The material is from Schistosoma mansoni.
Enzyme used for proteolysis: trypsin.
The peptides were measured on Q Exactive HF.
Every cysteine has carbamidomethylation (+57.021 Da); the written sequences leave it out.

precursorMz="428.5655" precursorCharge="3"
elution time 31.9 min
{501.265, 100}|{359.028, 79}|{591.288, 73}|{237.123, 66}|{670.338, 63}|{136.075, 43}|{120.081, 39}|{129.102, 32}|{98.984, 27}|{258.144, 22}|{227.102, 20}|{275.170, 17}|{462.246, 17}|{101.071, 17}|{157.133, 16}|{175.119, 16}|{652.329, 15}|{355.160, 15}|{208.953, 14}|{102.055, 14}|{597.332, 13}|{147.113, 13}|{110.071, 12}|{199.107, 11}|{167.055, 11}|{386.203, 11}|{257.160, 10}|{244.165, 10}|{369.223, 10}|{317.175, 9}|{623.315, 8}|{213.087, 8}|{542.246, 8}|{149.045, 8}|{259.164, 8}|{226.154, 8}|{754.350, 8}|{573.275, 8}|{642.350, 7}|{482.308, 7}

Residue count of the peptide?
The peptide has 11 residues.

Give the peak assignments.
* 147.11 = y1 +K
* 275.17 = y2 +Q
* 501.27 = y4 +PE
* 226.15 = b2 +KP
* 670.34 = b6
* 129.10 = y1-18
* 257.16 = y2-18
* 258.14 = y2-17
* 386.20 = y3-18
* 652.33 = b6-18
* 355.16 = internal-PEQ
* 542.25 = internal-PDLSE
* 101.07 = imm Q
* 102.06 = imm E

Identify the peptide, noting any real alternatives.
KPDLSEIPEQK (prob. 0.99)

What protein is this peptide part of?
Arrestin_C domain-containing protein (A0A3Q0KKE8), residues 348 to 358 (other genes whose proteins hold it: 2).